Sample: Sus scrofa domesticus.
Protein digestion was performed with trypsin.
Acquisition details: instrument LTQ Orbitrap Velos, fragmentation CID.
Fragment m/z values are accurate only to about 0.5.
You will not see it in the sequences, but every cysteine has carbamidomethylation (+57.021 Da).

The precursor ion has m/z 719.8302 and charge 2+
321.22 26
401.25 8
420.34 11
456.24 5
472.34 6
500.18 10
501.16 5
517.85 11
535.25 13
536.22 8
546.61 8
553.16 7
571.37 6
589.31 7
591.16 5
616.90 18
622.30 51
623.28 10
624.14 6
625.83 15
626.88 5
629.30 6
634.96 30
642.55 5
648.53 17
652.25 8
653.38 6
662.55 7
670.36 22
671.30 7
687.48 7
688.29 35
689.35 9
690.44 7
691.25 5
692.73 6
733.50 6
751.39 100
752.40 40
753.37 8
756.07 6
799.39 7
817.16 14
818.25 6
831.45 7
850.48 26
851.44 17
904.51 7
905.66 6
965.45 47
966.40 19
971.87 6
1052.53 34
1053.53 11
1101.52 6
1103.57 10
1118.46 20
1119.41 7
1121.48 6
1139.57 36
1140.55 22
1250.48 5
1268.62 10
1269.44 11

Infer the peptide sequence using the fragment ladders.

In neutral form, the 2+ precursor at m/z 719.8302 has a mass of 1437.646 Da.

y series, read from the C-terminus, beginning at water plus a proton (19.018):
y(n) 321.22: +302.20 = an unread stretch
y(n) 420.34: +99.12 = V
y(n) 535.25: +114.91 = D
y(n) 622.30: +87.05 = S
y(n) 751.39: +129.09 = E
y(n) 850.48: +99.09 = V
y(n) 965.45: +114.97 = D
y(n) 1052.53: +87.08 = S
y(n) 1139.57: +87.04 = S
y(n) 1268.62: +129.05 = E
Last y ion to whole peptide (MH+): 170.03 = possibly A + V, or G + L/I

Stepping through the b ions from the N-terminus, beginning from a proton (1.007):
b(n) 589.31: +588.30 = an unread stretch
b(n) 688.29: +98.98 = V
b(n) 904.51: +216.22 = possibly D + T, or E + S
b(n) 1118.46: +213.95 = possibly D + V, or L/I + T
Final b -> MH+ less water: 302.18 = an unread stretch

Reading, N- to C-terminus: [170.03]ESSDVESDV[302.20] (unresolved stretches are given as masses).

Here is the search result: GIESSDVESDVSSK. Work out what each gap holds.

Gap 170.03 -> GI (170.106)
Gap 302.20 -> SSK (302.159)
The whole peptide comes to 1437.647 Da, against 1437.646 measured.

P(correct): 0.99
Identified fragments:
y(3) 321.22
y(4) 420.34
y(5) 535.25
y(6) 622.30
y(7) 751.39
y(8) 850.48
y(9) 965.45
y(10) 1052.53
y(11) 1139.57
y(12) 1268.62
y(12) 2+ 634.96
b(6) 589.31
b(7) 688.29
b(9) 904.51
b(11) 1118.46
y(7)-H2O 733.50
y(10)-H2O 2+ 517.85
y(11)-H2O 1121.48
y(12)-H2O 1250.48
y(12)-H2O 2+ 625.83
b(5)-H2O 456.24
b(6)-H2O 571.37
b(7)-H2O 670.36
b(8)-H2O 799.39
b(11)-NH3 1101.52
y(6) 13C 623.28
b(7)-H2O 13C 671.30
b(7) 13C 689.35
y(7) 13C 752.40
y(8) 13C 851.44
y(9) 13C 966.40
y(10) 13C 1053.53
b(11) 13C 1119.41
y(11) 13C 1140.55